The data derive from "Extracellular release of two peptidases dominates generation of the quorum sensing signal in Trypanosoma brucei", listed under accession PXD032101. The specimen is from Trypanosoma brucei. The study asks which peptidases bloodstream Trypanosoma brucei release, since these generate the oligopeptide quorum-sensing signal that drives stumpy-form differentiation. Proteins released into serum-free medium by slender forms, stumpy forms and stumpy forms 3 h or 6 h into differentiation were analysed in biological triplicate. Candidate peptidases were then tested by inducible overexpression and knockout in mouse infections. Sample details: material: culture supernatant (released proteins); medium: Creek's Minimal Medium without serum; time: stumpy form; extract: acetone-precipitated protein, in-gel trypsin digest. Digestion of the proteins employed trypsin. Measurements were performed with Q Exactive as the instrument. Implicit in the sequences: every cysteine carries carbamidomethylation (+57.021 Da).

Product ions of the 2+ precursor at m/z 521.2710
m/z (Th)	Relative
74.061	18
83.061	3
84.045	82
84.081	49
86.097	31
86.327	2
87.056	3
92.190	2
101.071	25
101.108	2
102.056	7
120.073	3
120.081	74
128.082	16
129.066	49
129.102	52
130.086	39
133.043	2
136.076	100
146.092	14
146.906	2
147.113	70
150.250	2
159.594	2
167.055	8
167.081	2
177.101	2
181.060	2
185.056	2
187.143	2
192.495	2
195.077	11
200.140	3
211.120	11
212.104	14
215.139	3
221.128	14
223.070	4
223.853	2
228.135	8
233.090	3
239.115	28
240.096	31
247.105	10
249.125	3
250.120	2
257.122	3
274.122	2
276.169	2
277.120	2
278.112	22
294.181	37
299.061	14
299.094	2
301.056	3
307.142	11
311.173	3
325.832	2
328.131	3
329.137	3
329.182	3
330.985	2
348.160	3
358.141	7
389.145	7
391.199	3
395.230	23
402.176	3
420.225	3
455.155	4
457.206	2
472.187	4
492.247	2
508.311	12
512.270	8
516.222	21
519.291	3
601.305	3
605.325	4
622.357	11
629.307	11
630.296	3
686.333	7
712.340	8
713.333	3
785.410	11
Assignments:
* 74.061 = immonium T
* 84.045 = immonium Q-NH3
* 84.081 = immonium K-NH3
* 86.097 = immonium L/I
* 87.056 = immonium N
* 101.071 = a1
* 101.108 = immonium K
* 120.081 = immonium F
* 129.102 = y1-H2O
* 130.086 = y1-NH3
* 136.076 = immonium Y
* 147.113 = y1
* 187.143 = internal LT-CO
* 200.140 = internal NL-CO
* 215.139 = internal LT
* 221.128 = internal TF-CO
* 228.135 = internal NL
* 239.115 = b2-H2O
* 240.096 = b2-NH3
* 249.125 = internal TF
* 250.120 = internal YN-CO
* 257.122 = b2
* 276.169 = y2-H2O
* 278.112 = internal YN
* 294.181 = y2
* 311.173 = internal NLT-H2O
* 329.182 = internal NLT
* 391.199 = internal YNL
* 395.230 = y3
* 402.176 = b3-H2O
* 492.247 = internal YNLT
* 508.311 = y4
* 512.270 = p-H2O 2+
* 516.222 = b4-H2O
* 605.325 = y5-NH3
* 622.357 = y5
* 629.307 = b5-H2O
* 630.296 = b5-NH3
* 785.410 = y6
Leading candidate: QQYNLTFK, 99%
Modified residues: none
Molecular formula: C48H72N12O14
Calculated mass: 1040.5291 Da
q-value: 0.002
Protein's organism: Trypanosoma brucei